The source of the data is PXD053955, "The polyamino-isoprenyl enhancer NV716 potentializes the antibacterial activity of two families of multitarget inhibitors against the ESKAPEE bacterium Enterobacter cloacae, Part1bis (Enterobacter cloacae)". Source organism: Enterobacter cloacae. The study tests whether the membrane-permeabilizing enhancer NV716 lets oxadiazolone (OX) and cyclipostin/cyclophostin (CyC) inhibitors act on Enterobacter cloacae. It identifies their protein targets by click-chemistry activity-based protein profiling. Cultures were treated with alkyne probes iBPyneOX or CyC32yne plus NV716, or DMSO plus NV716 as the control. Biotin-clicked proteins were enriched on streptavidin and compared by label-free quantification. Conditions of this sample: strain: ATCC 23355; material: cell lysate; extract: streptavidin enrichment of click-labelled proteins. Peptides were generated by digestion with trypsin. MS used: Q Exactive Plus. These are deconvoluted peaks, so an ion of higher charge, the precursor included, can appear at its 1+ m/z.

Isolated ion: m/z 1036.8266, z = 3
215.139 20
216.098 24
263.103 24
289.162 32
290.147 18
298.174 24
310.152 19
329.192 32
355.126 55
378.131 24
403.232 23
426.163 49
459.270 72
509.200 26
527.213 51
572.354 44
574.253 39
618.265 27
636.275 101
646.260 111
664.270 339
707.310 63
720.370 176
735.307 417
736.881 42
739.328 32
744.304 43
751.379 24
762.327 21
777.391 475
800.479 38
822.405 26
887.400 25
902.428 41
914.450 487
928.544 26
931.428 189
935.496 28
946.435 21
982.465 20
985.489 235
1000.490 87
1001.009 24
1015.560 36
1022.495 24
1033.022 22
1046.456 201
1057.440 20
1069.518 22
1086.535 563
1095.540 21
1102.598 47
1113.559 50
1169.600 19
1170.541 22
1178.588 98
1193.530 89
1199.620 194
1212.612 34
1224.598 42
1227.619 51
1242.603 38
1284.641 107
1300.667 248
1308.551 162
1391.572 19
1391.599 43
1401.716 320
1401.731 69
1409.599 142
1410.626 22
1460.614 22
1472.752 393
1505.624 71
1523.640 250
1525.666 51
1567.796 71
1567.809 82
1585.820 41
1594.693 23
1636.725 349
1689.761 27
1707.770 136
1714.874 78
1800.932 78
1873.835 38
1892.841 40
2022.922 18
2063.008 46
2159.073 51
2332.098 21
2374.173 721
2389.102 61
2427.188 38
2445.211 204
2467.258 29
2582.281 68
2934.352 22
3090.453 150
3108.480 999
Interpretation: [Gln->pyro-Glu]-QENATHAPVDFDTNIATTITAHGPGYIDR (confidence 99%)
Formula: C135H202N38O47
Calculated monoisotopic mass: 3107.4585 Da
Error: -0.2 ppm
Matched intensity: 82%
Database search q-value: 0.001
Protein match: Formate acetyltransferase (pflB, A0A7H8UCN3)
Residues: 68-96
Peak assignments: [(290.147, "y2"), (403.232, "y3"), (720.370, "y6"), (777.391, "y7"), (914.450, "y8"), (985.489, "y9"), (1086.535, "y10"), (1199.620, "y11"), (1300.667, "y12"), (1401.716, "y13"), (1472.752, "y14"), (736.881, "y14++"), (1800.932, "y17"), (2063.008, "y19"), (2374.173, "y22"), (2445.211, "y23"), (2582.281, "y24"), (355.126, "b3"), (426.163, "b4"), (527.213, "b5"), (664.270, "b6"), (735.307, "b7"), (931.428, "b9"), (1046.456, "b10"), (1193.530, "b11"), (1308.551, "b12"), (1409.599, "b13"), (1523.640, "b14"), (762.327, "b14++"), (1636.725, "b15"), (1707.770, "b16"), (2332.098, "b22"), (2389.102, "b23"), (2934.352, "b28"), (1069.518, "y10-NH3"), (1178.588, "y22-H2O++"), (2427.188, "y23-H2O"), (509.200, "b5-H2O"), (646.260, "b6-H2O"), (1391.599, "b13-H2O"), (1505.624, "b14-H2O"), (1689.761, "b16-H2O"), (1892.841, "b18-NH3"), (946.435, "b18-H2O++"), (636.275, "a6"), (707.310, "a7"), (3108.480, "precursor"), (215.139, "internal TI"), (216.098, "internal TN"), (263.103, "internal DF"), (310.152, "internal ATH"), (378.131, "internal DFD"), (574.253, "internal PVDFD")]